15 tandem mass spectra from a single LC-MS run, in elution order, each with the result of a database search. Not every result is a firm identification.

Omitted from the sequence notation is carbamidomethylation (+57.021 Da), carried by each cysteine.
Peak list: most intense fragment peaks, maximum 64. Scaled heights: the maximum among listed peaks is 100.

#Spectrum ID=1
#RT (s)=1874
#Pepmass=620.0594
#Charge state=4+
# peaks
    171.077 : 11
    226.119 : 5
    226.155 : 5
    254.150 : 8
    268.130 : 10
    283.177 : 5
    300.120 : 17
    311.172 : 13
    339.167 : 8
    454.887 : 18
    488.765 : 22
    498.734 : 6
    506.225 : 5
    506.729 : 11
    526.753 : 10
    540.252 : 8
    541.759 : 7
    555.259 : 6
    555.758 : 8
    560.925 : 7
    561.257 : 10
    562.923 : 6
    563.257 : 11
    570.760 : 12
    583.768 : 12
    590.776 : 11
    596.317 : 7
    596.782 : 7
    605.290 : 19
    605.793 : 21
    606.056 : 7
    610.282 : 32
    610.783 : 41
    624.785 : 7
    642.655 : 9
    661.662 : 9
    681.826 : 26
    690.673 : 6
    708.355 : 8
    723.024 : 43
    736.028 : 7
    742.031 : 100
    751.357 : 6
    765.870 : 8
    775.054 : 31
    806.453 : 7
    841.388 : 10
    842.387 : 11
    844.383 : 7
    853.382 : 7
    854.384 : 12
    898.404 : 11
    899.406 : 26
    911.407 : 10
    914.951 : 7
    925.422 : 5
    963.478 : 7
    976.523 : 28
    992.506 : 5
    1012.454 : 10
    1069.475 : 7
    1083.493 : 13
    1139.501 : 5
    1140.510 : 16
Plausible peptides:
  GPVGPSGPP(+15.99)GKDGTSGHP(+15.99)GPIGPP(+15.99)GPR (prob. 0.65)
  other (prob. 0.35)
Interpreted peaks:
596.317	y6
806.453	y8 +PI
976.523	y10 +P(+15.99)G
488.765	y10(2+)
708.355	y15(2+)
765.870	y16(2+) +D
914.951	y19(2+) +P(+15.99)GK
963.478	y20(2+) +P
642.655	y20(3+)
661.662	y21(3+) +G
690.673	y22(3+) +S
723.024	y23(3+) +P
742.031	y24(3+) +G
775.054	y25(3+) +V
254.150	b3 +GPV
311.172	b4 +G
751.357	b17(2+)
736.028	b25(3+)
226.155	a3
283.177	a4
268.130	int(GPP(+15.99))
339.167	int(PSGP)

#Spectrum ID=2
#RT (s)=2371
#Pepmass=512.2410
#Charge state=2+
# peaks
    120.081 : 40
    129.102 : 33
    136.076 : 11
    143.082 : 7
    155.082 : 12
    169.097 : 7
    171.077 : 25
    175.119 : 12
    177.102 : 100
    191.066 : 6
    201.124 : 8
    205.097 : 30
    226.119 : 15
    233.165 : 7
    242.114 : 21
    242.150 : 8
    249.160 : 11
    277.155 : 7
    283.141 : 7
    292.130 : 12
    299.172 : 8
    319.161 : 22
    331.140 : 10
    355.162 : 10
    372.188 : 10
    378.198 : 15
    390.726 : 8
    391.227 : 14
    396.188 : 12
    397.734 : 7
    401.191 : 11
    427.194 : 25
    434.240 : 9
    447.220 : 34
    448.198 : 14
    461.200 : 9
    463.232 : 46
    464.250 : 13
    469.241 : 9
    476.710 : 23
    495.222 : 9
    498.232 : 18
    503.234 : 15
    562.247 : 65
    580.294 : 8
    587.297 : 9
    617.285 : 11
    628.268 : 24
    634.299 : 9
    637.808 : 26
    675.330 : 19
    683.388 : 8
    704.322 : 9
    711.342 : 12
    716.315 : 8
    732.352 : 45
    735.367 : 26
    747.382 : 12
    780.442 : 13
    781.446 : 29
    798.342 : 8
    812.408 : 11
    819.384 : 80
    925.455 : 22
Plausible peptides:
  GFSGLDGAKGD (prob. 0.99)
Intensity explained: 42% | Protein: Collagen alpha-1(I) chain (COL1A1, P02452) | Peptide ends: one end was not made by the enzyme
Interpreted peaks:
191.066	y2 +GD
319.161	y3 +K
447.220	y5 +GA
562.247	y6 +D
675.330	y7 +L
732.352	y8 +G
819.384	y9 +S
205.097	b2 +GF
292.130	b3 +S
372.188	y4-H2O
401.191	y9-H2O(2+)
331.140	b4-H2O
177.102	a2
503.234	p-H2O(2+)
120.081	imm F

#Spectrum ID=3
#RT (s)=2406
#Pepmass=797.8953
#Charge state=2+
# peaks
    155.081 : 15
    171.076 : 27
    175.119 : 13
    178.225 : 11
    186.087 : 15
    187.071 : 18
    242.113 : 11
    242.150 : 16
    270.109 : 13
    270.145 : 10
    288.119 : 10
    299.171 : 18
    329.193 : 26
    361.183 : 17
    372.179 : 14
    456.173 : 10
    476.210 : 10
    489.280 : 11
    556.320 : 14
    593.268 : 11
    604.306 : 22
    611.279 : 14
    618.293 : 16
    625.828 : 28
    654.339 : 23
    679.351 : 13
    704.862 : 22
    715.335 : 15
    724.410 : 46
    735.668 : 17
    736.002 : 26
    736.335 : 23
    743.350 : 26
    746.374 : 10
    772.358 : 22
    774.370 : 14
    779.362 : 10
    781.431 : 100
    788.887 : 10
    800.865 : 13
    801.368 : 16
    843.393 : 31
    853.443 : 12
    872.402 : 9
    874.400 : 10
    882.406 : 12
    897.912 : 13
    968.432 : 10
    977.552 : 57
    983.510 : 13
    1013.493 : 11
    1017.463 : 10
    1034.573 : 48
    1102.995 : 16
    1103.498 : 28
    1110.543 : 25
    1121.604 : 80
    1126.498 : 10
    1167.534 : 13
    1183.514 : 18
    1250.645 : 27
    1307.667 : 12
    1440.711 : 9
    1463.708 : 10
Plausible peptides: no peptide assigned

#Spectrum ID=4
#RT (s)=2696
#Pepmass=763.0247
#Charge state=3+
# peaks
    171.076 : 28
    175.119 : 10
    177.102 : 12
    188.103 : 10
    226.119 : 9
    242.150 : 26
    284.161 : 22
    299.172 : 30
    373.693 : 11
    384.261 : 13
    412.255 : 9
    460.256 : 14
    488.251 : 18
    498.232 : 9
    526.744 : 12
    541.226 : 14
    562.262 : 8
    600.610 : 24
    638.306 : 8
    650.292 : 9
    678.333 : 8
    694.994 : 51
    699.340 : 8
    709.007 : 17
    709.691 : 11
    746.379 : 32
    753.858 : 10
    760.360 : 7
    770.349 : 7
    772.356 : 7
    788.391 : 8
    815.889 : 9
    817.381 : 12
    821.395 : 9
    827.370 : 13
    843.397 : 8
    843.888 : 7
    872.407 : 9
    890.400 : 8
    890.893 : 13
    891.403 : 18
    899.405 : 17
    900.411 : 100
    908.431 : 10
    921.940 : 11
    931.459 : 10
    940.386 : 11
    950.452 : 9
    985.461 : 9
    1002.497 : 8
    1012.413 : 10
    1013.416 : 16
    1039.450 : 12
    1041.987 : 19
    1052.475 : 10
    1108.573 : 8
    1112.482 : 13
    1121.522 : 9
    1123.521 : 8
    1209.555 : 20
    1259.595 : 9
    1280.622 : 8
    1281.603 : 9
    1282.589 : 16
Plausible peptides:
  GFP(+15.99)GLP(+15.99)GP(+15.99)SGEP(+15.99)GKQGPSGASGER (prob. 0.40)
  other (prob. 0.60)
Interpreted peaks:
175.119	y1 +R
760.360	y8
817.381	y9 +G
843.888	y18(2+)
900.411	y19(2+) +P(+15.99)
985.461	y21(2+) +GL
1041.987	y22(2+) +P(+15.99)
694.994	y22(3+)
488.251	b5
891.403	y19-H2O(2+)
177.102	a2
460.256	a5
284.161	int(P(+15.99)GL)
299.172	int(P(+15.99)GK)

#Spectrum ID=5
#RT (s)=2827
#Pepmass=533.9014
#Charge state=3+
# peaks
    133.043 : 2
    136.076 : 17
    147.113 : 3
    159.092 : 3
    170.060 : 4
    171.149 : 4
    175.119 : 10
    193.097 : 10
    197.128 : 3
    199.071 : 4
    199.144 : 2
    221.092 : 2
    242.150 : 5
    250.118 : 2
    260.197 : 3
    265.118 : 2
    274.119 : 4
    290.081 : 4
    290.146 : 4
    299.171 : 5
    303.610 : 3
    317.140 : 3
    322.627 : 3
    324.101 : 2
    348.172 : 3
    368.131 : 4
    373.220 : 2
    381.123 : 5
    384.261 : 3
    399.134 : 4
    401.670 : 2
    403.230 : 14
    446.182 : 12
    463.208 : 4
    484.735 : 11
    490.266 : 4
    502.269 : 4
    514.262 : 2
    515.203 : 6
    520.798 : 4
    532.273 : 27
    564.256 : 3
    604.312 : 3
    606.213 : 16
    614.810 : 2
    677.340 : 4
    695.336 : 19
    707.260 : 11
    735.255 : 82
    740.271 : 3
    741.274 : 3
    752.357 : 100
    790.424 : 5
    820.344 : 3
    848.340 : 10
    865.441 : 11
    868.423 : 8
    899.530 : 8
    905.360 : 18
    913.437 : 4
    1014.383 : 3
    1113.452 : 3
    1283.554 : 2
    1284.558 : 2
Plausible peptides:
  RCECEIGYELDR (prob. 0.99)
Intensity explained: 73% | Protein: Fibrillin-1 (FBN1, P35555) | Peptide ends: one end was not made by the enzyme
Interpreted peaks:
175.119	y1 +R
290.146	y2 +D
403.230	y3 +L
532.273	y4 +E
695.336	y5 +Y
348.172	y5(2+)
752.357	y6 +G
865.441	y7 +I
1283.554	y10 +ECE
317.140	b2 +RC
446.182	b3 +E
606.213	b4 +C
303.610	b4(2+)
735.255	b5 +E
368.131	b5(2+)
848.340	b6 +I
905.360	b7 +G
514.262	y4-H2O
707.260	a5
820.344	a6
193.097	int(GY-CO)
221.092	int(GY)
290.081	int(CE)
133.043	imm C(cam)
136.076	imm Y
1284.558	y10 iso1

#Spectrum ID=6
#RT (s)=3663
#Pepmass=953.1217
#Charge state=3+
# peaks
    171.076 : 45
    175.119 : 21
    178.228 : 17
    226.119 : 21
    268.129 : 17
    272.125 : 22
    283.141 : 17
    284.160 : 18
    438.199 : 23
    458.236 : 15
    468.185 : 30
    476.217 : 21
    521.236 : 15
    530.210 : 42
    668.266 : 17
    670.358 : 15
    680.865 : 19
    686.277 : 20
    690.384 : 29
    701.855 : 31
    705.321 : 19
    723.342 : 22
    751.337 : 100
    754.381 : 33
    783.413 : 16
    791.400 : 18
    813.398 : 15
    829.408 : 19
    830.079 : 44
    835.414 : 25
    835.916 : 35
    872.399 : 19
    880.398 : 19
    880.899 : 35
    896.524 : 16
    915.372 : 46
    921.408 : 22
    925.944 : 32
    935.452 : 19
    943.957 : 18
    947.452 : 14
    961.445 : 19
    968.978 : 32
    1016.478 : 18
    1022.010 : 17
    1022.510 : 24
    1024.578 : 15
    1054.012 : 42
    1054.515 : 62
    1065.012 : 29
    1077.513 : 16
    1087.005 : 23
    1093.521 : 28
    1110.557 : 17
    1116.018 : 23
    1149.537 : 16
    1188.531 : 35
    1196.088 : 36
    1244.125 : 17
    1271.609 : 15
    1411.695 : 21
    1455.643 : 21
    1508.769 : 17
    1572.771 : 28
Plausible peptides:
  GHSGEP(+15.99)GLP(+15.99)GPP(+15.99)GPP(+15.99)GPP(+15.99)GQAVM(+15.99)PEGFIK (prob. 0.30)
  other (prob. 0.70)
Interpreted peaks:
690.384	y6
701.855	y13(2+)
1572.771	y15 +P(+15.99)G
835.414	y16(2+) +P
968.978	y19(2+) +PP(+15.99)G
1054.012	y21(2+) +P(+15.99)G
1110.557	y22(2+) +L
468.185	b5
751.337	b8 +P(+15.99)GL
921.408	b10 +P(+15.99)G
1188.531	b13 +PP(+15.99)G
1455.643	b16 +PP(+15.99)G
961.445	b21(2+)
1508.769	y15-CH4SO
1022.010	y21-CH4SO(2+)
723.342	a8
947.452	p-NH3(3+)
268.129	int(P(+15.99)GP)
284.160	int(P(+15.99)GL)
438.199	int(P(+15.99)GPP(+15.99)G)
835.916	y16(2+) iso1
1022.510	y21-CH4SO(2+) iso1
1054.515	y21(2+) iso1

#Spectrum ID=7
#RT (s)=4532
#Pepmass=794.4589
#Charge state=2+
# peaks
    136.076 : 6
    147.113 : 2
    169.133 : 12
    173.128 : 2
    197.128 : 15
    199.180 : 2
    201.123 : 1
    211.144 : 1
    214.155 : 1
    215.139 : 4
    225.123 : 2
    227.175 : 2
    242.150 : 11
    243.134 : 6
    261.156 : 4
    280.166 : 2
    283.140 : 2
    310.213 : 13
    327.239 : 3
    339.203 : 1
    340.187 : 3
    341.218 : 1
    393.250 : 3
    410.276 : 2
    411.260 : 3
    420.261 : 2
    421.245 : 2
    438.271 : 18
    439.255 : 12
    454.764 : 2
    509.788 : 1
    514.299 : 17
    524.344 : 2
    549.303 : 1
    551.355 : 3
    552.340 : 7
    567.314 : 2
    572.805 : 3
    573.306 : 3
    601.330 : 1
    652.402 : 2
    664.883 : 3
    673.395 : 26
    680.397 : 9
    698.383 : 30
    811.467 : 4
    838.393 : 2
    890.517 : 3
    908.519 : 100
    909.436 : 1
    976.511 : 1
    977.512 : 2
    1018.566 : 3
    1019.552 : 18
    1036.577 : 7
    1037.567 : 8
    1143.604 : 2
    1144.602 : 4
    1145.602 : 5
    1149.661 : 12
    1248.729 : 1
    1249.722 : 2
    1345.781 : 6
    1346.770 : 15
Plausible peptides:
  LQ(+0.98)PVLQPLPSPGVGGK (prob. 0.98)
Intensity explained: 83% | Protein: Collagen alpha-3(VI) chain (COL6A3, P12111)
Interpreted peaks:
147.113	y1 +K
261.156	y3 +GG
514.299	y6 +PGV
601.330	y7 +S
698.383	y8 +P
811.467	y9 +L
908.519	y10 +P
454.764	y10(2+)
1036.577	y11 +Q
1149.661	y12 +L
1248.729	y13 +V
1345.781	y14 +P
673.395	y14(2+)
243.134	b2 +LQ(+0.98)
340.187	b3 +P
439.255	b4 +V
552.340	b5 +L
680.397	b6 +Q
890.517	y10-H2O
1018.566	y11-H2O
1019.552	y11-NH3
509.788	y11-H2O(2+)
664.883	y14-NH3(2+)
225.123	b2-H2O
421.245	b4-H2O
215.139	a2
411.260	a4
524.344	a5
652.402	a6
169.133	int(PV-CO)
197.128	int(PV)
211.144	int(PL)
214.155	int(LQ-CO)
242.150	int(LQ)
310.213	int(PVL)
339.203	int(LQP)
341.218	int(VLQ)
438.271	int(PVLQ)
549.303	int(PLPSPG)
1249.722	y13 iso1

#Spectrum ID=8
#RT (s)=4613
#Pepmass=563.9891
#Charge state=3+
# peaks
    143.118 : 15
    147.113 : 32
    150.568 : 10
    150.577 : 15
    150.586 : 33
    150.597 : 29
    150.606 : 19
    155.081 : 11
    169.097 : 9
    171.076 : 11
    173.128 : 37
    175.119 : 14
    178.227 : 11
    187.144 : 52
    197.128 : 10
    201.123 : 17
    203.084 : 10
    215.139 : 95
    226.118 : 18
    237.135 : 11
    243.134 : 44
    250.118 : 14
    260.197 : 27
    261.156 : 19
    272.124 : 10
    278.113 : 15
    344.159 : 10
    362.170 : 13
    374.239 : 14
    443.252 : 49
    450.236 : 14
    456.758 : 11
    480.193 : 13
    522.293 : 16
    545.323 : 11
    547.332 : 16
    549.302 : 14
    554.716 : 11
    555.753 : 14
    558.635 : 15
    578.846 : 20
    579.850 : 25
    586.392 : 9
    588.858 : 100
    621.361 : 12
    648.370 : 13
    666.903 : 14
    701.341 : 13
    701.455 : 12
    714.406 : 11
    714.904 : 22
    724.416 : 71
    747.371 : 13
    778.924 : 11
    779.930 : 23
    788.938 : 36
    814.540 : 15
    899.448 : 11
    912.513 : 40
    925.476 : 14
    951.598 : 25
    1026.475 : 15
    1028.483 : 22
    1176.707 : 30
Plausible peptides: no reliable match

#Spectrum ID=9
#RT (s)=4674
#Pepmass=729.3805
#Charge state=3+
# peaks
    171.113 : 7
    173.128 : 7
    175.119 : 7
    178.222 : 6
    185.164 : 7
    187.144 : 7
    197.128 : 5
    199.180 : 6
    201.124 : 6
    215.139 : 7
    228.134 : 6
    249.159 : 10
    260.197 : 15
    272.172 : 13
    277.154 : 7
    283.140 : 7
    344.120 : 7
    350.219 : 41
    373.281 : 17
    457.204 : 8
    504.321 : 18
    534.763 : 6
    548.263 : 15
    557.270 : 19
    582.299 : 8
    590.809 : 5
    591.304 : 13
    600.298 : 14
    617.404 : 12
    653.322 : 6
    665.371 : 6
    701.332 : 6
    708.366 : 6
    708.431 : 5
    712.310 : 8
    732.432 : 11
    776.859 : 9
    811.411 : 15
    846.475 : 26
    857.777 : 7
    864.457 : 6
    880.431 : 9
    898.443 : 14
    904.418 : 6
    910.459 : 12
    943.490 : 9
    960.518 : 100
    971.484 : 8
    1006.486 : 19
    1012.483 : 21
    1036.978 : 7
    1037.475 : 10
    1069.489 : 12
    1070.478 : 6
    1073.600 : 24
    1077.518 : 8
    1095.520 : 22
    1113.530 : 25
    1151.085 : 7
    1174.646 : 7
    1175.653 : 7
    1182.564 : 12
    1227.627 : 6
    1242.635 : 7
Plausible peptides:
  IVHPSYNSNTLNNDIMLIK (prob. 0.99)
Intensity explained: 62% | Protein: Serine protease 1 (PRSS1, P00760) | Peptide ends: one end was not made by the enzyme
Interpreted peaks:
260.197	y2 +IK
373.281	y3 +L
187.144	y3(2+)
504.321	y4 +M
617.404	y5 +I
732.432	y6 +D
846.475	y7 +N
960.518	y8 +N
1073.600	y9 +L
1174.646	y10 +T
350.219	b3 +IVH
811.411	b7
898.443	b8 +S
1012.483	b9 +N
1113.530	b10 +T
557.270	b10(2+)
943.490	y8-NH3
880.431	b8-H2O
1095.520	b10-H2O
548.263	b10-H2O(2+)
776.859	b14-NH3(2+)
185.164	a2
197.128	int(TL-H2O)
215.139	int(TL)
228.134	int(LN)
344.120	int(NND)
457.204	int(LNND)
1175.653	y10 iso1

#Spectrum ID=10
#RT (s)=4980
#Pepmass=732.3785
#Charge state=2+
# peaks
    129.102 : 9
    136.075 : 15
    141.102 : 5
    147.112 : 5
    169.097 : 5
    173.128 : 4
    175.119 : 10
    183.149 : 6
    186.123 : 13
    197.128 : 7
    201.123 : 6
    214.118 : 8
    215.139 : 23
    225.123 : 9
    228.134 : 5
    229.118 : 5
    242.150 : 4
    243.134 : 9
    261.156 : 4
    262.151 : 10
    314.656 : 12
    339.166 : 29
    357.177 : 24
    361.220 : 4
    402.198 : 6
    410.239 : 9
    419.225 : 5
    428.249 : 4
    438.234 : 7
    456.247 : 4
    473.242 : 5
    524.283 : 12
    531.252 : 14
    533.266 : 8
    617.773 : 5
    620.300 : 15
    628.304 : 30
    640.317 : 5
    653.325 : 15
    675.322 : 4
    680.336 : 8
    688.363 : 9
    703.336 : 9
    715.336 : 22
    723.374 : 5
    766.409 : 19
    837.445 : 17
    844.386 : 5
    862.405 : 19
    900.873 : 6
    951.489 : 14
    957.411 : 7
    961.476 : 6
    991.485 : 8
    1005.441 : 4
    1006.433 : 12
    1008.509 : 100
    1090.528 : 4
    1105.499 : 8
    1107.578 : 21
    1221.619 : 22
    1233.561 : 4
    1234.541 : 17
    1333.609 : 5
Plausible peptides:
  Q(+0.98)INVGNALEYVSR (prob. 0.99)
Intensity explained: 58% | Protein: Collagen alpha-3(VI) chain (COL6A3, P12111)
Interpreted peaks:
175.119	y1 +R
262.151	y2 +S
361.220	y3 +V
524.283	y4 +Y
653.325	y5 +E
766.409	y6 +L
837.445	y7 +A
419.225	y7(2+)
951.489	y8 +N
1008.509	y9 +G
1107.578	y10 +V
1221.619	y11 +N
243.134	b2 +Q(+0.98)I
357.177	b3 +N
456.247	b4 +V
991.485	y9-NH3
225.123	b2-H2O
339.166	b3-H2O
438.234	b4-H2O
680.336	b7-H2O
215.139	a2
428.249	a4
723.374	p-H2O(2+)
186.123	int(NV-CO)
214.118	int(NV)
228.134	int(IN)
136.075	imm Y

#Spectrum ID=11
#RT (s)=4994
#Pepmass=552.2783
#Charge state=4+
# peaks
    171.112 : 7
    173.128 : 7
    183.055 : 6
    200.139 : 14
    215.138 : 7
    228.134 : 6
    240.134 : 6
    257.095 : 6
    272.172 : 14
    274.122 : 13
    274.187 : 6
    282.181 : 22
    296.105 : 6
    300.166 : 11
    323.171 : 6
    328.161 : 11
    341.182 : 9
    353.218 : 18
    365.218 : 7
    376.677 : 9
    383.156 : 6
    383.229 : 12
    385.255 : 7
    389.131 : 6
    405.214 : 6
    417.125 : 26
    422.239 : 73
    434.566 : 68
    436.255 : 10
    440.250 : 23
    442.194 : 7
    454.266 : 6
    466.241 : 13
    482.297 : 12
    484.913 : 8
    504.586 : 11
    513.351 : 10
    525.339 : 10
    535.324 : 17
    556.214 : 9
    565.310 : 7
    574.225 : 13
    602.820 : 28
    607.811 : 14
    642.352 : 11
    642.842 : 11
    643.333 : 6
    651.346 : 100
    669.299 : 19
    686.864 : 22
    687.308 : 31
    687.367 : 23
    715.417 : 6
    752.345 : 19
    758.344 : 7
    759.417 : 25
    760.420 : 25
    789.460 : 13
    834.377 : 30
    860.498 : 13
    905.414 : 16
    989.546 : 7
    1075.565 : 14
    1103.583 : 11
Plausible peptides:
  DGH(+15.99)FTLFAPTNEAFEKLPR (prob. 0.70)
  other (prob. 0.30)
Interpreted peaks:
272.172	y2 +PR
385.255	y3 +L
513.351	y4 +K
789.460	y6 +FE
860.498	y7 +A
989.546	y8 +E
1103.583	y9 +N
602.820	y10(2+) +T
651.346	y11(2+) +P
434.566	y11(3+)
686.864	y12(2+) +A
574.225	b5
687.308	b6 +L
834.377	b7 +F
905.414	b8 +A
422.239	y7-NH3(2+)
556.214	b5-H2O
669.299	b6-H2O
215.138	int(TL)
405.214	int(FEK)
442.194	int(PTNE)
687.367	y12(2+) iso1

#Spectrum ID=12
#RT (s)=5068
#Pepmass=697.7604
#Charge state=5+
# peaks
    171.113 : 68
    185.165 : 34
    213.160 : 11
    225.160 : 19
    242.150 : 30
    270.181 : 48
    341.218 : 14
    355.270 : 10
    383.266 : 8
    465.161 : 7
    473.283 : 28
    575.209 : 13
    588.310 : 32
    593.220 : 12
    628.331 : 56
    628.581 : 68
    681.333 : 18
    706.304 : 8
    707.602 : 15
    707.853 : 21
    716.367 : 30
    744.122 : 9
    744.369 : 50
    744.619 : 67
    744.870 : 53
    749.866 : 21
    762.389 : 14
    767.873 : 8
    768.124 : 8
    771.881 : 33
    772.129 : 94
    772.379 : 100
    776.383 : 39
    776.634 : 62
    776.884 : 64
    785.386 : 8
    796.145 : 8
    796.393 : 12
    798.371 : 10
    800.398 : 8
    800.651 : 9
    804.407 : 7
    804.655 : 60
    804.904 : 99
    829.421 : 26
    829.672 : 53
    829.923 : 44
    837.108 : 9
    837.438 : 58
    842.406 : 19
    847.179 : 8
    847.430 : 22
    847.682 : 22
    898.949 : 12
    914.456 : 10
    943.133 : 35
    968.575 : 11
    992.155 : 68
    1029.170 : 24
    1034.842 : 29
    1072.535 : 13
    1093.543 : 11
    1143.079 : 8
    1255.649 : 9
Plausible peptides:
  VAVIQFSDDPKVEFLLNAHSSKDEVQN(+0.98)AVQR (prob. 0.95)
Intensity explained: 36% | Protein: Collagen alpha-3(VI) chain (COL6A3, P12111)
Interpreted peaks:
473.283	y4
588.310	y5 +N(+0.98)
716.367	y6 +Q
681.333	y12(2+)
749.866	y13(2+) +H
785.386	y14(2+) +A
842.406	y15(2+) +N
898.949	y16(2+) +L
1093.543	y19(2+) +EFL
1143.079	y20(2+) +V
762.389	y20(3+)
1255.649	y22(2+) +PK
837.438	y22(3+)
943.133	y25(3+) +SDD
992.155	y26(3+) +F
1034.842	y27(3+) +Q
171.113	b2 +VA
270.181	b3 +V
383.266	b4 +I
1072.535	b10
776.383	y14-H2O(2+)
355.270	a4
341.218	int(VIQ)
465.161	int(FSDD)
776.884	y14-H2O(2+) iso1

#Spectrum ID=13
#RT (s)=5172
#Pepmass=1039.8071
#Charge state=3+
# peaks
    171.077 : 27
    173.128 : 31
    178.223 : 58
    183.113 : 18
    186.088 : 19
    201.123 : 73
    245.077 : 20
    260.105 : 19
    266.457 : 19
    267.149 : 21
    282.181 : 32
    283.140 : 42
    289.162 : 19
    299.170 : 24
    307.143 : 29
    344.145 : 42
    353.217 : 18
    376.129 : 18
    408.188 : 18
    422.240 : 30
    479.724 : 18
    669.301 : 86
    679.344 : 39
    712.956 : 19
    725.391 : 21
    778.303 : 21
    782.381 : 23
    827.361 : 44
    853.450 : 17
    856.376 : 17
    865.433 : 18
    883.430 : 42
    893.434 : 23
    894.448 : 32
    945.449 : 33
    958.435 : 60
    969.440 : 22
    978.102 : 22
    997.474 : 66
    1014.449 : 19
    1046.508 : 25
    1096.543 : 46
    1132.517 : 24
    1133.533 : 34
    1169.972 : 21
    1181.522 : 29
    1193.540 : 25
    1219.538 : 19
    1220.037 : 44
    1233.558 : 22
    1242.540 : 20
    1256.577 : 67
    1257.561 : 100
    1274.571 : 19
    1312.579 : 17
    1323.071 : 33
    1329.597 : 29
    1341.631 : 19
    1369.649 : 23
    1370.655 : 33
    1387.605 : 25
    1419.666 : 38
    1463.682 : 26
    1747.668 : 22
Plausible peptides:
  DLDECATKQHN(+0.98)CQFLCVNTIGGFTCK (prob. 0.40)
  DLDECATKQHNCQFLCVNTIGGFTCK at M+1 (prob. 0.30)
  DLDECATKQHNCQ(+0.98)FLCVNTIGGFTCK (prob. 0.10)
  DLDECATKQ(+0.98)HNCQFLCVNTIGGFTCK (prob. 0.05)
Protein: Fibrillin-1 (FBN1, P35555)
Interpreted peaks, taking the likeliest candidate:
307.143	y2 +CK
408.188	y3 +T
669.301	y6 +GGF
782.381	y7 +I
883.430	y8 +T
997.474	y9 +N
1096.543	y10 +V
1256.577	y11 +C
1369.649	y12 +L
1323.071	y22(2+)
1387.605	y23(2+) +E
344.145	b3 +DLD
865.433	y8-H2O
201.123	a2
1370.655	y12 iso1

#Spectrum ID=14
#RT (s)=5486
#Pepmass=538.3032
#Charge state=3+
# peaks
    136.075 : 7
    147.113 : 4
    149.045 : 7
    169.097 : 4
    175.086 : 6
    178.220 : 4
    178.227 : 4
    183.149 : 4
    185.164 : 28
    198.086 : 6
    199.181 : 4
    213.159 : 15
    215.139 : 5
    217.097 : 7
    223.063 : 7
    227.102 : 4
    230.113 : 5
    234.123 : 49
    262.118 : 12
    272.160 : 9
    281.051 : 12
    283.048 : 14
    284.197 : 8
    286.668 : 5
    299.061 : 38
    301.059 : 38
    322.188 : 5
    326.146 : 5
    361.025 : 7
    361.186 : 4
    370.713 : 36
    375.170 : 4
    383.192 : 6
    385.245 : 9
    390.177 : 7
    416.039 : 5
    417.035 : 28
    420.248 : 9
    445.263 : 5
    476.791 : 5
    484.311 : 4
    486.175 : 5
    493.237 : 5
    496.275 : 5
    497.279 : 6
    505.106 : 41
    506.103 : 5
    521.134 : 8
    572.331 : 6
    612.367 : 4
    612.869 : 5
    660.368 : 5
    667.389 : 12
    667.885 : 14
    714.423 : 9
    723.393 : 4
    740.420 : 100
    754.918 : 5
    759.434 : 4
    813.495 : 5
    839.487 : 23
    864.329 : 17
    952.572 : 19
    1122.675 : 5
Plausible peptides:
  NFQTGLLVPAHIFR (prob. 0.99)
Intensity explained: 53% | Protein: Fibulin-2 (FBLN2, P98095) | Peptide ends: one end was not made by the enzyme
Interpreted peaks:
322.188	y2 +FR
572.331	y4 +HI
286.668	y4(2+)
740.420	y6 +PA
370.713	y6(2+)
839.487	y7 +V
420.248	y7(2+)
952.572	y8 +L
476.791	y8(2+)
1122.675	y10 +GL
612.367	y11(2+) +T
262.118	b2 +NF
390.177	b3 +Q
723.393	y6-NH3
667.389	y12-H2O(2+)
667.885	y12-NH3(2+)
234.123	a2
169.097	int(PA)
185.164	int(LV-CO)
213.159	int(LV)
230.113	int(QT)
272.160	int(TGL)
284.197	int(GLL)
385.245	int(TGLL)
612.869	y11(2+) iso1

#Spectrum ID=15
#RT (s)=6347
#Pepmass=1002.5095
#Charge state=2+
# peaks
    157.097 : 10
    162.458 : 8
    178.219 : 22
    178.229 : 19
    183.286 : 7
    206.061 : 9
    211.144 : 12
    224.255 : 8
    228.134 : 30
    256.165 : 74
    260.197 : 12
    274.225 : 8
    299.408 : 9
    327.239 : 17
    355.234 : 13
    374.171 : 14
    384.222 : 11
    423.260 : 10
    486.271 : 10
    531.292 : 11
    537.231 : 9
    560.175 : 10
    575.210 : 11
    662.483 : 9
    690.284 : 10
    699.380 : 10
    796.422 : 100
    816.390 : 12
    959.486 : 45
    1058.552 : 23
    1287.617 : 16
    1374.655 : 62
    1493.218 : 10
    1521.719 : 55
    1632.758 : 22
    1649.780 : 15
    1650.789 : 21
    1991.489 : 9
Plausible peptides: no reliable match

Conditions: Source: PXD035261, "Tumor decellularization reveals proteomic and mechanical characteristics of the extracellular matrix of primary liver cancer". Sample source (organism): Homo sapiens. The study characterizes the extracellular matrix of primary liver cancers (hepatocellular carcinoma and cholangiocarcinoma) by decellularizing tumor and adjacent liver tissue and profiling the matrix proteome, alongside mechanical testing. Tumor and adjacent non-tumor matrix scaffolds from patients were analyzed by label-free proteomics, some with repeat injections. Proteins were cut into peptides with trypsin. Which instrument and fragmentation? Orbitrap Fusion Lumos and HCD.